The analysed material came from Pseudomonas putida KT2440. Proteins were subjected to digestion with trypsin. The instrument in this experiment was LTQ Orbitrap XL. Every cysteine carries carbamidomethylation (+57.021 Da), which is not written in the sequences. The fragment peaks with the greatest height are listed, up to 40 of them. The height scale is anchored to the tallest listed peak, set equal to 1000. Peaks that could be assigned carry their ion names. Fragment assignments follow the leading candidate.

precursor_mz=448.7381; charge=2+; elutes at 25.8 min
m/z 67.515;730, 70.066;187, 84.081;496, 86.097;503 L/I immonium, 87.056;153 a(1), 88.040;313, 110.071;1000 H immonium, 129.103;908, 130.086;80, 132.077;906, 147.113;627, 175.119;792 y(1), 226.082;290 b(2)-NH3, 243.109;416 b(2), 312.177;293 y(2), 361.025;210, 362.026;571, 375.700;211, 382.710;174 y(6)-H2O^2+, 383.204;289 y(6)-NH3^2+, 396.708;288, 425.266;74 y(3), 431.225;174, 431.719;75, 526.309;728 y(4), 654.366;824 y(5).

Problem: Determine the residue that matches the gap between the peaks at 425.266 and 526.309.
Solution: Measured gap 101.043 versus residue mass 101.048: a match to threonine (T).

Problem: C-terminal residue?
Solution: Arginine, R.

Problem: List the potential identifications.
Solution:
- NQQTLHR, probability 0.99

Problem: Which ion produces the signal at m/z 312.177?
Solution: The ion at m/z 312.177 is y(2), corresponding to the last 2 residues (HR), charge 1+.

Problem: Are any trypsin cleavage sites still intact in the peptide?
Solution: No.

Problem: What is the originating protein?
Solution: Endolytic peptidoglycan transglycosylase RlpA (rlpA, Q88DM1), residues 294 to 300.

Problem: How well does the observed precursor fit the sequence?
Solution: The calculated value is m/z 448.7385, and the resulting error is -0.9 ppm.